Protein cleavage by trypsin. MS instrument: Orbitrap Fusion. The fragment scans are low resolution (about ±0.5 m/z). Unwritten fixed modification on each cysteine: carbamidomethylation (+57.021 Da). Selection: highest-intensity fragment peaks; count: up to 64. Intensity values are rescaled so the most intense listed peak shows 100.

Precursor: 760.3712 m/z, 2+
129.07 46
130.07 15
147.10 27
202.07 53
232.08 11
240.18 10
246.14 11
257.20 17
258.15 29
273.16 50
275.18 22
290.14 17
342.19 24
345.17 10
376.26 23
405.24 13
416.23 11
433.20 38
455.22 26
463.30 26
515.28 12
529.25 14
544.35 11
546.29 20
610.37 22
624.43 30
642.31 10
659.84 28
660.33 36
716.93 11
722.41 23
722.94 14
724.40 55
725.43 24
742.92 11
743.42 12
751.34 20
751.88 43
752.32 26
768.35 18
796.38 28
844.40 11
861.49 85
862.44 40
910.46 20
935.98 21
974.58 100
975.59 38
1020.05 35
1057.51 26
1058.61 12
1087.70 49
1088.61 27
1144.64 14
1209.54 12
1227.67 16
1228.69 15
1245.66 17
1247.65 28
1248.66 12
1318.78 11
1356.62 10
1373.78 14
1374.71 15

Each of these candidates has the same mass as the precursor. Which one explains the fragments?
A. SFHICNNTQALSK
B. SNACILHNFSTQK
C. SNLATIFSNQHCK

The answer is B, SNACILHNFSTQK.

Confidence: secure
Identified fragments: 129.07: y1-H2O, 147.10: y1, 202.07: b2, 257.20: y2-H2O, 258.15: y2-NH3, 273.16: b3, 275.18: y2, 376.26: y3, 405.24: a4, 416.23: b4-NH3, 433.20: b4, 463.30: y4, 529.25: b5-NH3, 544.35: y9²⁺, 546.29: b5, 610.37: y5, 624.43: y10²⁺, 642.31: b6-NH3, 660.33: y11²⁺, 716.93: y12²⁺, 724.40: y6, 725.43: y6 iso1, 751.34: prec-H2O²⁺, 796.38: b7, 844.40: y7-NH3, 861.49: y7, 862.44: y7 iso1, 910.46: b8, 974.58: y8, 975.59: y8 iso1, 1057.51: b9, 1058.61: b9 iso1, 1087.70: y9, 1088.61: y9 iso1, 1144.64: b10, 1227.67: b11-H2O, 1228.69: b11-H2O iso1, 1245.66: b11, 1247.65: y10, 1248.66: y10 iso1, 1318.78: y11, 1356.62: b12-NH3, 1373.78: b12, 1374.71: b12 iso1